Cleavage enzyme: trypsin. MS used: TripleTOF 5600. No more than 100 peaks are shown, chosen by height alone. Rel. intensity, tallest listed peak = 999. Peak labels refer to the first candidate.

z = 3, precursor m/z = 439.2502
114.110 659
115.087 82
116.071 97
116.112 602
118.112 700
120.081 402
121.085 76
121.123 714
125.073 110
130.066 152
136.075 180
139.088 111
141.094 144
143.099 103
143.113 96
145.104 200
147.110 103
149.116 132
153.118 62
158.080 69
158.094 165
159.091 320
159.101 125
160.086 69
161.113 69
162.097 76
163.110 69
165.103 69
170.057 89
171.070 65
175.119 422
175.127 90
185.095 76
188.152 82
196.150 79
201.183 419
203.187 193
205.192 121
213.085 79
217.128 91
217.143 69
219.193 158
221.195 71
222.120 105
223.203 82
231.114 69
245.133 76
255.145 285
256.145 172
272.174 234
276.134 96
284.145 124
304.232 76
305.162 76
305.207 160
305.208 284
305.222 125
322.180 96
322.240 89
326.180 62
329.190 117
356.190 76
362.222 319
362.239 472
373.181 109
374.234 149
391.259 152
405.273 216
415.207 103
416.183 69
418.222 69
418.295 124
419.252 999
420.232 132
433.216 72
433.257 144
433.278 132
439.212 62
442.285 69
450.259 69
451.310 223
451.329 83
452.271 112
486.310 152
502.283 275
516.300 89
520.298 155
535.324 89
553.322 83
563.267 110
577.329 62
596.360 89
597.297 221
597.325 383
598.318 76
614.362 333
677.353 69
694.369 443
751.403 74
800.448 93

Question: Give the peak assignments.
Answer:
y_1	175.119
y_2	272.174
y_4	486.310
y_5	614.362
y_6	800.448
b_1	419.252
b_2	516.300
y_1-NH3	158.094
y_2-NH3	255.145
y_3-NH3	356.190
y_5-H2O	596.360
y_5-NH3	597.325
a_1	391.259
precursor-H2O+++	433.257
imm(W)	159.091
reporter ion	114.110
reporter ion	116.112
reporter ion	118.112

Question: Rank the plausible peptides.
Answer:
#1 (+304.21)-NPWQITPR - 0.99

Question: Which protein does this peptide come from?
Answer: hyaluronoglucosaminidase (CEMIP2, M3WDM4), residues 905 to 912.